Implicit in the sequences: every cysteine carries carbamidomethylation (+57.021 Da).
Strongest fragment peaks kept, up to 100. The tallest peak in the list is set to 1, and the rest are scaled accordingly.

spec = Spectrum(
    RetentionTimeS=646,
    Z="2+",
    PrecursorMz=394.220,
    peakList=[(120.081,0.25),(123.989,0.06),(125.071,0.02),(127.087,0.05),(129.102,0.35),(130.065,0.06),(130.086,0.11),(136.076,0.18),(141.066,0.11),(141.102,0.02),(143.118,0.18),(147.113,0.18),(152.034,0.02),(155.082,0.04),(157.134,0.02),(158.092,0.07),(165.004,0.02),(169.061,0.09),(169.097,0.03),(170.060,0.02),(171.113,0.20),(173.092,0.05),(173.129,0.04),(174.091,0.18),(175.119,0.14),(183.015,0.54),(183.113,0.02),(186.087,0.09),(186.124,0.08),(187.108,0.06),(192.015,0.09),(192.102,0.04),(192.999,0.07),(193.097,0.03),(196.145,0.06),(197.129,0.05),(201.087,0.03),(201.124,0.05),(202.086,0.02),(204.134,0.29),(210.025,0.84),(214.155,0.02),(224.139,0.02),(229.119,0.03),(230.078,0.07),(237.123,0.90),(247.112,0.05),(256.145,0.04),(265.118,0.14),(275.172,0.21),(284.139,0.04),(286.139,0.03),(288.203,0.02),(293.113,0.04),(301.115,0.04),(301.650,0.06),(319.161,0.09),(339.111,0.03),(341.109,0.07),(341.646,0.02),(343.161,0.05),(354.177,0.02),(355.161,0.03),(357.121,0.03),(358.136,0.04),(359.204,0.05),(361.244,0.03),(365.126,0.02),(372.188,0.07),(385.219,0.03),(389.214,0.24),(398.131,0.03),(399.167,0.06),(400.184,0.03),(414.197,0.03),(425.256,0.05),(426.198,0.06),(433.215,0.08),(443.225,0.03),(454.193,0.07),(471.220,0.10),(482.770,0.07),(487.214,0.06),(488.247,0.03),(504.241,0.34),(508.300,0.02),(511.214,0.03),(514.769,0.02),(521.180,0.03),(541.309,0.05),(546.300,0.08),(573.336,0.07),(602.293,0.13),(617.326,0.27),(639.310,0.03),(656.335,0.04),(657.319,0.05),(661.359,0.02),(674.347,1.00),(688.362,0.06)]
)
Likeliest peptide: LGLDNAGK
Confidence in the match: confident, 99%
Molecular formula: C33H58N10O12; Theoretical neutral mass: 786.4236 Da; Bonds covered: 7 of 7; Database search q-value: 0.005; Termini: one end was not made by the enzyme; Order taken from the database: none
Annotated peaks: 129.102 [y1-H2O] | 130.086 [y1-NH3] | 143.118 [a2] | 147.113 [y1] | 171.113 [b2] | 186.124 [y2-H2O] | 187.108 [y2-NH3] | 204.134 [y2] | 275.172 [y3] | 286.139 [internal-GLD] | 301.115 [internal-DNA] | 343.161 [internal-LDN] | 358.136 [internal-DNAG] | 372.188 [y4-NH3] | 389.214 [y4] | 400.184 [internal-GLDN] | 414.197 [internal-LDNA] | 487.214 [y5-NH3] | 504.241 [y5] | 617.326 [y6] | 656.335 [y7-H2O] | 657.319 [y7-NH3] | 674.347 [y7]

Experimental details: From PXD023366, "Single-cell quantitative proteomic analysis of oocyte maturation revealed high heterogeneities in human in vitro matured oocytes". Sample organism: Homo sapiens. Sample conditions: material: oocyte (single cell); time: germinal vesicle stage; treatment: none (immature). Protease used: trypsin. Instrument = Q Exactive HF; fragmentation = HCD.